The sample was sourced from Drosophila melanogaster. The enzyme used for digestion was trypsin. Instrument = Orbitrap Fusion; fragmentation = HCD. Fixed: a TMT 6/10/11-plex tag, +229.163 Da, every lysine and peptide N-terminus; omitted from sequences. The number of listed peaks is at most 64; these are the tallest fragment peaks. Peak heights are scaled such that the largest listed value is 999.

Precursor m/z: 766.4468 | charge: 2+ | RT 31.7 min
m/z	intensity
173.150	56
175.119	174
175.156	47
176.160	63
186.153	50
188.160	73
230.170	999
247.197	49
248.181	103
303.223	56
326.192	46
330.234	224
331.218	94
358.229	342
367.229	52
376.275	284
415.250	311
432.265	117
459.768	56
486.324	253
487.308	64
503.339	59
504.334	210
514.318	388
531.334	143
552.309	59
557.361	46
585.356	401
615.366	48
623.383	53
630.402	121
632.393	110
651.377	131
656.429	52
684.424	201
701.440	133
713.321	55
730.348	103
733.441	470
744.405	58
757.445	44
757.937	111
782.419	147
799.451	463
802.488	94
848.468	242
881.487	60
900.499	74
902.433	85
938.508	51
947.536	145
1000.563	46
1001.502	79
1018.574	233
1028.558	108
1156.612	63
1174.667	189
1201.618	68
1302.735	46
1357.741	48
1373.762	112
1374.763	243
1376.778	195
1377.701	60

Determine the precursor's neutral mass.
Subtract 1.00728 from the m/z and multiply the result by 2: 1530.879 Da.

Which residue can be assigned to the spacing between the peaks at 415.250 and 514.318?
For a gap of 99.068, the match is valine (V), with residue mass 99.068.

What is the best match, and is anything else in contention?
- QGVAVDTQQK - almost certain, 99%

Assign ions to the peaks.
intact tag = 230.17 | a1 = 330.23 | b1 = 358.23 | y1 = 376.28 | b2 = 415.25 | a3 = 486.32 | y2-NH3 = 487.31 | y2 = 504.33 | b3 = 514.32 | a4 = 557.36 | b4 = 585.36 | y3-NH3 = 615.37 | y3 = 632.39 | a5 = 656.43 | b5 = 684.42 | y4 = 733.44 | parent-H2O(2+) = 757.45 | parent-NH3(2+) = 757.94 | b6-NH3 = 782.42 | b6 = 799.45 | y5 = 848.47 | b7 = 900.50 | y6 = 947.54 | y7-H2O = 1000.56 | y7 = 1018.57 | b8 = 1028.56 | b9 = 1156.61 | y9 = 1174.67

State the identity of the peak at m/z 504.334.
m/z 504.334 corresponds to y2, i.e. the last 2 residues (QK), charge 1+.